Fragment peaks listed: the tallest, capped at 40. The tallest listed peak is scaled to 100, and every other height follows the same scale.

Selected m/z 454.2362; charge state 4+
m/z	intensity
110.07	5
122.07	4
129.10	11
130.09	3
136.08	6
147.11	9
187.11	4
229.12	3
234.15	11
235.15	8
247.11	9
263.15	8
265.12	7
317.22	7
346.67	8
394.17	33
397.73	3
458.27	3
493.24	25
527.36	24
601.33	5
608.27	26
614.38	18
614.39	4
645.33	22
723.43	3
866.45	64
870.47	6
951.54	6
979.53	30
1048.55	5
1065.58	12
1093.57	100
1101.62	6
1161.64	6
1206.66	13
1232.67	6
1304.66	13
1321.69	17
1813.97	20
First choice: IRSTVGHDLNLDVC(+57.02)SK - confident, 99%
Mods: carbamidomethylation on C14
Calculated monoisotopic mass: 1812.9152 Da
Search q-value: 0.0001
Protein match: Large ribosomal subunit protein bL31 (rpmE, P0A7N0)
Position in protein: 24-39
Precursor neutral mass: 1812.916 Da
Residues whose order the peaks leave open: I1-T4, V5-D8
Marked peaks:
y1 147.11
y2 234.15
y3 394.17
y4 493.24
y5 608.27
b4 458.27
b8 866.45
b9 979.53
b10 1093.57
b11 1206.66
b12 1321.69
y1-H2O 129.10
y1-NH3 130.09
b12-NH3 1304.66
a9 951.54
a10 1065.58
int. DL 229.12
Imm-H 110.07

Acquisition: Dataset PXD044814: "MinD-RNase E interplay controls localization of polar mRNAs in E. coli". The sample was prepared from Escherichia coli. Sample conditions: strain: chi1488 (minicell-producing); material: minicells (cell poles); extract: anti-GFP pull-down of MS2-GFP-bound RNA, on-bead tryptic digest. The protease here was trypsin. The experiment used Q Exactive Plus as its mass spectrometer. The peak lists were processed by MaxQuant, which moves fragments of known charge to their 1+ m/z.